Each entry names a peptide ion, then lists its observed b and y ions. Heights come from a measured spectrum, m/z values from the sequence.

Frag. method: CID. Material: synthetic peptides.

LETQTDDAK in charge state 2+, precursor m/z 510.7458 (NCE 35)
147.113;1 = y1
218.150;11 = y2
224.606;1 = y4++
243.134;35 = b2
275.129;1 = y5++
333.177;3 = y3
344.182;5 = b3
389.682;10 = y7++
448.204;4 = y4
454.204;5 = y8++
472.240;3 = b4
549.251;12 = y5
573.288;2 = b5
677.310;7 = y6
688.315;3 = b6
778.358;100 = y7
803.342;10 = b7
874.379;3 = b8
907.400;4 = y8

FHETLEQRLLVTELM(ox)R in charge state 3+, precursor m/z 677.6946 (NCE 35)
218.123;1 = y3++
258.116;1 = b4++
285.135;21 = b2
322.154;1 = y2
333.168;1 = y5++
379.179;1 = b6++
382.702;1 = y6++
414.177;7 = b3
435.238;3 = y3
443.209;1 = b7++
515.225;2 = b4
521.259;4 = b8++
564.281;4 = y4
573.837;2 = y9++
577.801;9 = b9++
634.343;17 = b10++
637.866;19 = y10++
665.329;9 = y5
683.878;2 = b11++
702.387;8 = y11++
734.401;2 = b12++
757.352;5 = b6
758.929;6 = y12++
764.397;8 = y6
798.923;2 = b13++
809.453;29 = y13++
855.465;2 = b14++
873.975;100 = y14++
877.481;5 = y7
885.410;1 = b7
928.982;2 = b15++
942.504;2 = y15++
990.565;2 = y8
1041.511;1 = b8
1146.666;1 = y9
1267.679;1 = b10

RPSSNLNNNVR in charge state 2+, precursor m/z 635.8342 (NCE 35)
254.161;12 = b2
274.187;7 = y2
328.180;3 = b6++
341.193;4 = b3
388.230;5 = y3
422.225;1 = y7++
428.225;5 = b4
442.223;11 = b8++
465.741;2 = y8++
499.244;20 = b9++
502.273;11 = y4
509.257;1 = y9++
542.268;15 = b5
548.778;16 = b10++
557.784;29 = y10++
616.316;14 = y5
655.352;22 = b6
729.400;9 = y6
769.395;27 = b7
843.443;11 = y7
883.438;22 = b8
930.475;16 = y8
997.481;36 = b9
1017.507;21 = y9
1096.549;43 = b10
1114.560;100 = y10

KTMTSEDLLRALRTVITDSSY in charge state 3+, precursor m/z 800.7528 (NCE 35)
230.150;1 = b2
269.113;2 = y2
275.139;1 = b5++
356.145;1 = y3
361.190;1 = b3
397.173;1 = b7++
462.238;1 = b4
471.172;1 = y4
510.258;1 = b9++
521.264;2 = y9++
572.220;2 = y5
588.308;1 = b10++
613.325;1 = y11++
623.827;1 = b11++
678.313;2 = b6
680.369;1 = b12++
685.304;2 = y6
691.375;2 = y12++
758.419;3 = b13++
784.372;3 = y7
793.340;3 = b7
804.459;4 = y14++
858.477;3 = b15++
861.973;3 = y15++
885.420;1 = y8
906.424;4 = b8
915.019;6 = b16++
926.494;4 = y16++
965.543;2 = b17++
970.010;11 = y17++
1019.508;1 = b9
1020.534;18 = y18++
1023.057;16 = b18++
1041.521;1 = y9
1066.573;7 = b19++
1086.054;49 = y19++
1110.089;22 = b20++
1136.578;100 = y20++
1154.605;1 = y10
1175.609;1 = b10
1225.642;1 = y11
1246.646;1 = b11
1359.730;1 = b12
1381.743;1 = y12
1607.911;1 = y14
1616.879;1 = b14
1715.947;1 = b15
1722.938;1 = y15

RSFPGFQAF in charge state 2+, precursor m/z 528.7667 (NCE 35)
166.086;10 = y1
237.123;12 = y2
244.140;2 = b2
273.145;1 = b5++
346.679;5 = b6++
365.182;6 = y3
391.209;29 = b3
410.709;16 = b7++
446.227;100 = b8++
488.262;1 = b4
512.250;2 = y4
545.283;2 = b5
569.272;1 = y5
666.325;26 = y6
692.352;11 = b6
813.393;2 = y7
820.410;28 = b7
891.447;24 = b8

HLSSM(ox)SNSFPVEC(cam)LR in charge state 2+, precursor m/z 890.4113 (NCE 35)
251.150;5 = b2
288.203;2 = y2
338.182;3 = b3
387.166;1 = b7++
425.214;4 = b4
448.234;11 = y3
460.737;2 = y7++
504.216;2 = b9++
504.253;2 = y8++
561.274;1 = y9++
572.250;5 = b5
577.276;16 = y4
602.277;1 = b11++
604.790;2 = y10++
659.282;4 = b6
666.798;1 = b12++
676.345;5 = y5
678.308;3 = y11++
765.340;5 = y13++
773.325;100 = b7
773.397;100 = y6
803.355;2 = b14++
860.357;20 = b8
920.466;19 = y7
1007.425;45 = b9
1007.498;45 = y8
1104.478;2 = b10
1121.541;8 = y9
1203.546;7 = b11
1208.573;18 = y10
1332.589;5 = b12
1355.608;6 = y11
1442.640;14 = y12
1492.620;1 = b13
1529.672;55 = y13
1605.704;8 = b14
1642.756;3 = y14

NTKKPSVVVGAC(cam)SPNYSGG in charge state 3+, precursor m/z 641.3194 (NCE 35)
216.098;1 = b2
220.093;5 = y3
285.174;1 = b5++
344.193;1 = b3
378.224;1 = b7++
383.156;3 = y4
427.758;4 = b8++
472.288;1 = b4
477.293;7 = b9++
505.803;4 = b10++
541.322;14 = b11++
594.252;9 = y6
621.337;24 = b12++
656.373;4 = b6
664.853;21 = b13++
681.284;8 = y7
713.380;1 = b14++
755.441;1 = b7
770.401;35 = b15++
789.883;1 = y16++
841.315;5 = y8
851.933;100 = b16++
853.930;3 = y17++
854.509;3 = b8
895.449;47 = b17++
904.454;1 = y18++
912.352;1 = y9
923.959;1 = b18++
953.578;1 = b9
969.373;6 = y10
1010.599;1 = b10
1068.442;3 = y11
1081.636;1 = b11
1167.510;1 = y12

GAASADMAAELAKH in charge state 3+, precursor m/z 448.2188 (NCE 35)
129.066;1 = b2
156.077;2 = y1
178.108;1 = y3++
200.103;3 = b3
284.172;1 = y2
287.135;1 = b4
299.171;1 = y5++
355.209;1 = y3
358.172;1 = b5
370.208;1 = y7++
435.729;1 = y8++
468.293;1 = y4
473.199;1 = b6
493.242;5 = y9++
528.761;15 = y10++
572.277;100 = y11++
594.290;1 = b13++
597.336;1 = y5
604.240;1 = b7
607.795;66 = y12++
643.314;1 = y13++
668.373;1 = y6
675.277;1 = b8
739.410;1 = y7
746.314;1 = b9
870.450;1 = y8
985.477;1 = y9
988.440;1 = b11
1059.478;1 = b12

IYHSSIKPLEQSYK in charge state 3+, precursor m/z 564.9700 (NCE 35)
199.108;1 = y3++
251.126;1 = b4++
263.137;1 = y4++
277.155;5 = b2
310.176;1 = y2
384.200;1 = y6++
397.208;2 = y3
414.214;12 = b3
415.232;6 = b7++
432.727;30 = y7++
463.758;2 = b8++
496.774;3 = y8++
501.246;3 = b4
520.300;2 = b9++
525.267;4 = y4
553.316;13 = y9++
584.822;2 = b10++
588.278;3 = b5
596.832;9 = y10++
640.348;50 = y11++
654.309;7 = y5
692.367;2 = b12++
701.362;16 = b6
708.878;100 = y12++
767.393;5 = y6
773.899;2 = b13++
790.409;21 = y13++
829.457;5 = b7
864.446;28 = y7
926.509;1 = b8
992.541;1 = y8
1039.594;1 = b9
1105.625;1 = y9
1168.636;1 = b10
1192.657;1 = y10
1279.689;1 = y11
1296.695;1 = b11
1383.727;1 = b12

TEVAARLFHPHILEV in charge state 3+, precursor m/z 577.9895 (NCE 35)
231.098;7 = b2
247.129;2 = y2
314.674;1 = b6++
330.166;1 = b3
354.208;1 = y6++
360.213;1 = y3
371.216;1 = b7++
401.203;1 = b4
422.737;1 = y7++
444.751;1 = b8++
472.240;1 = b5
473.297;2 = y4
496.272;7 = y8++
513.280;5 = b9++
552.814;1 = y9++
610.356;1 = y5
628.341;3 = b6
630.336;11 = b11++
630.864;11 = y10++
666.383;3 = y11++
686.878;29 = b12++
701.901;9 = y12++
707.409;4 = y6
741.425;1 = b7
743.420;73 = b13++
751.436;64 = y13++
807.941;100 = b14++
815.957;2 = y14++
844.468;1 = y7
888.494;1 = b8
991.536;1 = y8
1025.553;3 = b9
1104.620;1 = y9
1122.605;1 = b10
1259.664;1 = b11

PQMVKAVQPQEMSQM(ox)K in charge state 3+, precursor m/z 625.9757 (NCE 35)
226.119;16 = b2
294.148;1 = y2
328.183;1 = b6++
357.159;7 = b3
377.718;2 = b7++
385.165;1 = y6++
422.207;2 = y3
441.747;11 = b8++
449.194;1 = y7++
456.228;13 = b4
490.273;5 = b9++
497.720;88 = y8++
509.239;9 = y4
554.303;11 = b10++
561.750;5 = y9++
584.323;3 = b5
611.284;2 = y10++
618.824;5 = b11++
640.279;14 = y5
646.802;1 = y11++
655.360;2 = b6
684.344;5 = b12++
710.850;8 = y12++
727.860;2 = b13++
754.428;14 = b7
760.384;17 = y13++
769.322;19 = y6
791.889;3 = b14++
825.904;100 = y14++
865.407;8 = b15++
882.487;48 = b8
889.934;13 = y15++
897.380;4 = y7
979.539;1 = b9
994.433;58 = y8
1107.598;1 = b10
1122.492;2 = y9
1221.560;1 = y10
1236.641;1 = b11
1292.597;1 = y11
1367.681;1 = b12

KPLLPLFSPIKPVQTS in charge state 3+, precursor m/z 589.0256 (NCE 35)
207.098;8 = y2
226.155;1 = b2
275.192;1 = b5++
330.190;1 = y6++
331.734;1 = b6++
335.156;2 = y3
339.239;1 = b3
405.268;5 = b7++
435.258;19 = y8++
448.784;22 = b8++
452.323;3 = b4
478.774;10 = y9++
497.310;4 = b9++
531.277;2 = y5
549.376;1 = b5
552.308;2 = y10++
608.850;1 = y11++
617.900;6 = b11++
657.377;1 = y12++
659.372;3 = y6
662.460;6 = b6
666.426;1 = b12++
713.919;1 = y13++
715.960;22 = b13++
772.456;3 = y7
779.990;100 = b14++
809.528;18 = b7
818.987;1 = y15++
830.513;18 = b15++
869.509;10 = y8
896.560;15 = b8
956.541;1 = y9
1103.609;1 = y10
1106.697;1 = b10

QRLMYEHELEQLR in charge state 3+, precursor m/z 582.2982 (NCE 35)
175.119;7 = y1
265.149;1 = b4++
273.156;1 = y4++
285.167;3 = b2
288.203;4 = y2
394.219;1 = y6++
398.251;7 = b3
411.202;3 = b6++
416.262;13 = y3
462.749;58 = y7++
479.732;82 = b7++
527.270;8 = y8++
529.292;12 = b4
544.253;100 = b8++
545.304;50 = y4
600.795;13 = b9++
608.801;4 = y9++
658.388;90 = y5
665.316;17 = b10++
674.322;8 = y10++
692.355;11 = b5
729.346;14 = b11++
730.864;10 = y11++
785.888;12 = b12++
787.431;70 = y6
821.397;55 = b6
924.490;8 = y7
958.456;4 = b7
1053.532;1 = y8
1087.499;1 = b8
1329.626;1 = b10

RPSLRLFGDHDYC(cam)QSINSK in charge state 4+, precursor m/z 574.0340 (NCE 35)
171.100;1 = b3++
204.131;1 = b5+++
231.140;1 = y4++
234.145;4 = y2
254.161;1 = b2
305.693;2 = b5++
338.685;1 = y6++
341.193;2 = b3
348.188;8 = y3
348.198;8 = b9+++
362.235;4 = b6++
393.884;12 = b10+++
418.700;5 = y7++
432.227;100 = b11+++
435.769;2 = b7++
454.277;2 = b4
456.195;1 = y11+++
461.272;13 = y4
464.280;4 = b8++
475.202;4 = y12+++
486.581;39 = b12+++
500.232;12 = y8++
521.793;49 = b9++
524.225;7 = y13+++
539.925;28 = b13+++
548.304;39 = y5
557.745;28 = y9++
582.611;2 = b14+++
590.323;31 = b10++
610.378;4 = b5
611.621;16 = b15+++
613.953;5 = y15+++
626.275;5 = y10++
647.836;59 = b11++
649.316;19 = b16+++
651.648;2 = y16+++
676.362;24 = y6
680.658;6 = y17+++
683.788;4 = y11++
687.330;21 = b17+++
712.299;4 = y12++
713.009;12 = y18+++
716.341;12 = b18+++
723.462;3 = b6
729.368;31 = b12++
809.383;9 = b13++
836.393;30 = y7
842.375;3 = y14++
870.531;1 = b7
873.412;5 = b14++
916.928;2 = b15++
920.426;1 = y15++
927.552;1 = b8
973.471;4 = b16++
999.456;10 = y8
1020.484;1 = y17++
1042.579;1 = b9
1114.483;2 = y9
1179.638;1 = b10
1251.542;1 = y10